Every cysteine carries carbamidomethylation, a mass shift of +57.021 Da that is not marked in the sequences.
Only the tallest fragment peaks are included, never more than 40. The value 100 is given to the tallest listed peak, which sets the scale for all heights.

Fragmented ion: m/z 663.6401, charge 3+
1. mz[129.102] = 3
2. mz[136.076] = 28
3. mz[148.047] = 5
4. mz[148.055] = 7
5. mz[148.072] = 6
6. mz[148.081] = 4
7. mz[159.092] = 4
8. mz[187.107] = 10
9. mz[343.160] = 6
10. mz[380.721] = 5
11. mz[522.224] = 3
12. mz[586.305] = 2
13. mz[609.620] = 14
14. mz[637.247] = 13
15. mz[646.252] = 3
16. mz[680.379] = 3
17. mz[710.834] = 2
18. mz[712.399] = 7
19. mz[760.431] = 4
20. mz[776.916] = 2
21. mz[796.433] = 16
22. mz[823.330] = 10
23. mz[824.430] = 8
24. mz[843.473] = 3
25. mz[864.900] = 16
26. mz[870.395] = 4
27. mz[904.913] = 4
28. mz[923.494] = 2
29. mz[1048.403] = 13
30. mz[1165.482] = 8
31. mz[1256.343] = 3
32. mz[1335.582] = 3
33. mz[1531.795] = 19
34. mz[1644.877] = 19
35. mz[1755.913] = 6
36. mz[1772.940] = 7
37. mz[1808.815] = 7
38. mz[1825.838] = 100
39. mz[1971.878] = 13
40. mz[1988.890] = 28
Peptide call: YPIEHGIIT[+27.9949]NWDDMEK
Posterior probability: 40%
Next best: none close
Labelled peaks:
ion	m/z
y1-H2O	129.102
imm(Y)	136.076
imm(W)	159.092
y4	522.224
y5	637.247
y6	823.330
y14²⁺	864.900
y15-NH3²⁺	904.913
b8	923.494
y8-H2O	1048.403
y15-NH3	1808.815
y15	1825.838

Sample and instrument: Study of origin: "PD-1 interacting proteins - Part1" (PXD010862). Sampled organism(s): Mus musculus. Experimental condition: material: CD4+ effector T cells; extract: Strep-Tactin affinity purification of PD-1 complexes. Peptides were produced with trypsin as the protease. Instrument = Orbitrap Fusion Lumos. Peaks come from MaxQuant's processed lists, in which most multiply charged fragments are given as 1+.